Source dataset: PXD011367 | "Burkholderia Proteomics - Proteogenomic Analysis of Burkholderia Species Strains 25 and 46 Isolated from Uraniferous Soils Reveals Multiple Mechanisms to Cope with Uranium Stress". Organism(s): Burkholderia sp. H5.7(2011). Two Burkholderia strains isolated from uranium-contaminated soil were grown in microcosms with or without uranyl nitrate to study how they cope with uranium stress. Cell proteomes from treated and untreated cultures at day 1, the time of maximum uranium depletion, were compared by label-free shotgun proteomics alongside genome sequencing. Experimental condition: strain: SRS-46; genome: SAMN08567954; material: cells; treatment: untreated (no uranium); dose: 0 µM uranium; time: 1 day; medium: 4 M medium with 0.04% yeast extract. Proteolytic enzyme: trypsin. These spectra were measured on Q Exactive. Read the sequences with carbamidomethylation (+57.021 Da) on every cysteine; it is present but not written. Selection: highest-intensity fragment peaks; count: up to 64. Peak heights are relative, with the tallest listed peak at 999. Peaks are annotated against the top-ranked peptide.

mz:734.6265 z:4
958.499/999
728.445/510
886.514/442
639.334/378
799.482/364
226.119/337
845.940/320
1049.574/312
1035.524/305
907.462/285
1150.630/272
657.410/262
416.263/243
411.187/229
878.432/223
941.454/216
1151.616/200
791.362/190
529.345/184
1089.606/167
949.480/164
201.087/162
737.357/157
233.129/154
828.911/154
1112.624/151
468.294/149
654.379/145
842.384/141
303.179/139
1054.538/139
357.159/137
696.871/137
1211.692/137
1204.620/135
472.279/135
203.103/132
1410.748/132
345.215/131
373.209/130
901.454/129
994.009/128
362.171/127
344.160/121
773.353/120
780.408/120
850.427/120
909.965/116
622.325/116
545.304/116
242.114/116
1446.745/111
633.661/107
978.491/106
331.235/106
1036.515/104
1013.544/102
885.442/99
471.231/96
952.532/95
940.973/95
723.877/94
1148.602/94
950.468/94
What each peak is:
331.235	y3+ +ALK
468.294	y4+ +H
654.379	y5+ +W
952.532	y8+ +NAL
1089.606	y9+ +H
545.304	y9++
1204.620	y10+ +D
1446.745	y12+ +EL
723.877	y12++
780.408	y13++ +I
845.940	y14++ +M
909.965	y15++ +Q
958.499	y16++ +P
639.334	y16+++
994.009	y17++ +A
203.103	b2+ +TT
373.209	b4+ +GI
472.279	b5+ +V
878.432	b9+
949.480	b10+ +A
901.454	y15-NH3++
242.114	b3-H2O+
345.215	a4+
850.427	a9+
357.159	PQM internal
Best candidate: TTGIVYGGEAAPQMIELDHNALWHALK
Conf.: high
Other possibilities: none found
PTMs: none
Formula: C132H203N35O39S
Cleavages seen: 16 of 26
Order not fixed by the main ion series: G3-I4, Y6-E9, E16-L17, N20-L22, A25-K27
Likely interfering peptide: EALDFSQPYTYSAAQLIQR, charge 3, m/z 734.37; its peaks: b2+ 201.087, y2+ 303.179, y3+ 416.263, y4+ 529.345, y5+ 657.410, y6+ 728.445, b7+ 791.362, y7+ 799.482, y8+ 886.514, y9+ 1049.574, y10+ 1150.630, y12+ 1410.748